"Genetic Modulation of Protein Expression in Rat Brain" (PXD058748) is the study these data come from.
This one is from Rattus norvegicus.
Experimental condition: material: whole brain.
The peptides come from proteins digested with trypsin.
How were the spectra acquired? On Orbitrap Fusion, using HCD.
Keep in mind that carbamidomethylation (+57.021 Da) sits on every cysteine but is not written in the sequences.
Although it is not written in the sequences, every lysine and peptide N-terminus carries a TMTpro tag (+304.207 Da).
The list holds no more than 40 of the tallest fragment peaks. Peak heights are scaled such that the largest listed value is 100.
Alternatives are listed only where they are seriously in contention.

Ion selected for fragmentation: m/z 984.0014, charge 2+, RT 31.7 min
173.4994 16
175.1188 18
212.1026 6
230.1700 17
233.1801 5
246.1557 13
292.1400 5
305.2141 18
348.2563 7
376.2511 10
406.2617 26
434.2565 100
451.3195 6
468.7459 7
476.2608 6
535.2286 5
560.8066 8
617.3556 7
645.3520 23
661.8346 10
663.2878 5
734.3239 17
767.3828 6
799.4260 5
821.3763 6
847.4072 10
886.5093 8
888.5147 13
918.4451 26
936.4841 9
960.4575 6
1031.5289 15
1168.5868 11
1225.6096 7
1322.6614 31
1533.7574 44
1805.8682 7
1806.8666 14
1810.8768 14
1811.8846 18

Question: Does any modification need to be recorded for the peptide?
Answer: None.

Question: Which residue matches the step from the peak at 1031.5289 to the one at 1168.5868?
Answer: Taking the difference yields 137.0579, in agreement with histidine (H), residue mass 137.0589.

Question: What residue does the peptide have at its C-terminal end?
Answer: Arginine, symbol R.

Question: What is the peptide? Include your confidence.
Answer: EPNPGHLAIAQCEAR (probable)

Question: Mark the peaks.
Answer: 175.1188 [y(1)], 212.1026 [internal-PN], 246.1557 [y(2)], 292.1400 [internal-PGH], 305.2141 [tag ion], 406.2617 [a(1)], 434.2565 [b(1)], 476.2608 [internal-PGHLA], 535.2286 [y(4)], 560.8066 [b(8)++], 645.3520 [b(3)], 661.8346 [y(12)++], 663.2878 [y(5)], 734.3239 [y(6)], 767.3828 [y(14)++], 799.4260 [b(5)], 847.4072 [y(7)], 918.4451 [y(8)], 936.4841 [b(6)], 1031.5289 [y(9)], 1168.5868 [y(10)], 1225.6096 [y(11)], 1322.6614 [y(12)], 1533.7574 [y(14)]